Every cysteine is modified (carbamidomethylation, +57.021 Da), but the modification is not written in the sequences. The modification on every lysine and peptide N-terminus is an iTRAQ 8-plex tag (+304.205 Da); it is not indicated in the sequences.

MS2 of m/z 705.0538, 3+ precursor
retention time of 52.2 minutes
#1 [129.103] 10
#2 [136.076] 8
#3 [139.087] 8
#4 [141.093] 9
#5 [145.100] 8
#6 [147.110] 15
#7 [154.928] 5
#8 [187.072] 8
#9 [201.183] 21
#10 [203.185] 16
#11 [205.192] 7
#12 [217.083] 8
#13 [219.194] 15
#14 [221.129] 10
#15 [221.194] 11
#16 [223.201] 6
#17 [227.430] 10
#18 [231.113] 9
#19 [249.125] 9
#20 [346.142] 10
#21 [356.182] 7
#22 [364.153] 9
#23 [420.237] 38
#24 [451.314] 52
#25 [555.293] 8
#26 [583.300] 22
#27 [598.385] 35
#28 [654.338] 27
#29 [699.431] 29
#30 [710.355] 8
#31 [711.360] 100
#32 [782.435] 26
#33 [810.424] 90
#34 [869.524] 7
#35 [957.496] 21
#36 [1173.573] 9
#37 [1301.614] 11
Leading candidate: DYAGVFTDAGLTFK [secure]
Monoisotopic mass: 2112.1353 Da
Precursor mass error: +2.0 ppm
Share of listed intensity explained: 70%
Bond coverage: 12 of 13
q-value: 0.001
Stretches of unproven order: T7-D8
What each peak is:
Imm-Y 136.076
internal-DA 187.072
internal-TD 217.083
b1 420.237
y1 451.314
b2 583.300
y2 598.385
b3 654.338
y3 699.431
b4 711.360
a5 782.435
b5 810.424
y5 869.524
b6 957.496
b8 1173.573
b10 1301.614

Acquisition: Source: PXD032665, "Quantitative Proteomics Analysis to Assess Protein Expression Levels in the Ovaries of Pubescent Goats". The sample derives from Capra hircus. Proteolytic enzyme: trypsin. Spectra from Q Exactive HF.